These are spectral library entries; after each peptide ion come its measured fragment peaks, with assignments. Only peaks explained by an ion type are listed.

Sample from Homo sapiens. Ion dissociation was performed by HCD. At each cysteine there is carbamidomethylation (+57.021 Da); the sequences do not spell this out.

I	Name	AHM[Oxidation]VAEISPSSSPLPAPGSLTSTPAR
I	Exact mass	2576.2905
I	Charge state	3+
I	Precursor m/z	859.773
  peak 141.103 / 6 = int. PA-CO
  peak 157.098 / 3 = int. SP-CO
  peak 169.097 / 9 = int. PA
  peak 183.150 / 7 = int. PL-CO
  peak 185.093 / 4 = int. SP
  peak 209.104 / 4 = b2
  peak 211.145 / 6 = int. PL
  peak 242.114 / 3 = int. PGS
  peak 343.209 / 6 = y3
  peak 356.141 / 6 = b3
  peak 359.157 / 2 = int. SPSS
  peak 379.236 / 4 = int. PLPA
  peak 455.209 / 5 = b4
  peak 484.761 / 5 = y10-H2O^2
  peak 493.768 / 67 = y10^2
  peak 520.249 / 3 = b10^2
  peak 526.245 / 6 = b5
  peak 529.286 / 3 = y11^2
  peak 531.290 / 6 = y5
  peak 569.292 / 3 = int. PSSSPL
  peak 577.814 / 40 = y12^2
  peak 598.279 / 5 = b12-H2O^2
  peak 632.338 / 11 = y6
  peak 646.802 / 7 = b13-H2O^2
  peak 655.288 / 14 = b6
  peak 655.812 / 4 = b13^2
  peak 682.885 / 9 = y14^2
  peak 704.373 / 4 = b7-CH4SO
  peak 712.351 / 3 = b14^2
  peak 745.420 / 5 = y7
  peak 768.372 / 26 = b7
  peak 791.406 / 5 = b8-CH4SO
  peak 832.454 / 4 = y8
  peak 837.396 / 11 = b8-H2O
  peak 855.406 / 25 = b8
  peak 889.473 / 8 = y9
  peak 986.529 / 60 = y10
  peak 1039.495 / 4 = b10
  peak 1057.568 / 8 = y11
  peak 1108.511 / 3 = b11-H2O
  peak 1126.522 / 2 = b11
  peak 1149.554 / 3 = b12-CH4SO
  peak 1154.619 / 100 = y12
  peak 1195.546 / 11 = b12-H2O
  peak 1213.551 / 11 = b12
  peak 1267.704 / 6 = y13
  peak 1359.691 / 5 = b14-CH4SO
  peak 1364.761 / 18 = y14
  peak 1423.693 / 15 = b14
  peak 1591.781 / 4 = b16
Confidence: 99%